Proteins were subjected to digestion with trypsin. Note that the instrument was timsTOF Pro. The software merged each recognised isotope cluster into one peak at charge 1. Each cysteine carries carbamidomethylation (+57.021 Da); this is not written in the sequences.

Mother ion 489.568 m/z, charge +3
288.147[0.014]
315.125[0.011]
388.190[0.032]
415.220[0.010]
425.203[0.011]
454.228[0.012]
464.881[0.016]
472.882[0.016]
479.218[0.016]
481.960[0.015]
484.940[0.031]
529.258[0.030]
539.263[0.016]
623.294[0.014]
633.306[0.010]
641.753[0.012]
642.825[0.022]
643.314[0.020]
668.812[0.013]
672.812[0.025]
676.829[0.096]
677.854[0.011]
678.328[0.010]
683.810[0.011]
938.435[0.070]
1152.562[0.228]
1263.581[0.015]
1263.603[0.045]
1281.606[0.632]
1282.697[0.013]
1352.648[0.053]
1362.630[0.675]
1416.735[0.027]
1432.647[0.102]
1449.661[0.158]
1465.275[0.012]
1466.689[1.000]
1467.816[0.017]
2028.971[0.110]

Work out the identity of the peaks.
1466.69: parent; 1281.61: y(9); 1152.56: y(8); 676.83: y(10)++; 938.44: y(7); 1352.65: y(10); 1263.60: y(9)-H2O; 388.19: y(6)++; 529.26: b(4); 288.15: y(4)++; 315.13: b(3); 415.22: internal-AEK(+86.04)

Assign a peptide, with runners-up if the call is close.
1) NAEK(+86.04)YAEEDRR 90%

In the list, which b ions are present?
b3 and b4.

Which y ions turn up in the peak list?
y4, y6, y7, y8, y9 and y10.

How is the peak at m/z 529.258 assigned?
The ion observed at m/z 529.258 is b(4). It represents the first 4 residues (NAEK), charge 1+.